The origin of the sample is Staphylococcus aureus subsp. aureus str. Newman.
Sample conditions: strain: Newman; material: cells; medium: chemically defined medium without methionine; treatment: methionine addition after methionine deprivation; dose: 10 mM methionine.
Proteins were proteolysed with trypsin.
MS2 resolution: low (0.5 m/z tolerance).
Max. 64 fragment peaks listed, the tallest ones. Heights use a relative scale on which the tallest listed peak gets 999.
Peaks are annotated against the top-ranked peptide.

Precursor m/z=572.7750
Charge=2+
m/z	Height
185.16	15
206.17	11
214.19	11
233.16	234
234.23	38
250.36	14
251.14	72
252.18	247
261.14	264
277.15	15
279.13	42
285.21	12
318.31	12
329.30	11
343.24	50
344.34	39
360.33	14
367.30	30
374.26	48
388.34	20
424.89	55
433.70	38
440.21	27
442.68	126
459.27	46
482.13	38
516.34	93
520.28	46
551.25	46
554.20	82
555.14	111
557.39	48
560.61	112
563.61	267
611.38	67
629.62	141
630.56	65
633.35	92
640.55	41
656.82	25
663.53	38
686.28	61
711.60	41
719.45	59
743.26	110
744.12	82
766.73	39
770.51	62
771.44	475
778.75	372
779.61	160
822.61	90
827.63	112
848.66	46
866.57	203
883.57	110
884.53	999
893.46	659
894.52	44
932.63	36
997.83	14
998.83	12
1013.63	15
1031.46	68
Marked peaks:
252.18 → y2
367.30 → y3
611.38 → y5
771.44 → y6
884.53 → y7
442.68 → y7²⁺
1031.46 → y8
261.14 → b2
374.26 → b3
663.53 → b5
893.46 → b7
866.57 → y7-H2O
233.16 → a2
516.34 → b4-H2O or y8²⁺
563.61 → prec-H2O²⁺
894.52 → b7 isotope
Best hit: IFIC[+57.0215]EDDPK[+8.0142]
Estimated confidence: secure, 99%
Chemical formula: C44[13C]6H77N9[15N]2O17S; Calculated monoisotopic mass: 1143.5362 Da; Mass error: -0.6 ppm; Bond coverage: 7 of 8; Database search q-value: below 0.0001; Residues the ladder does not order: P8-K9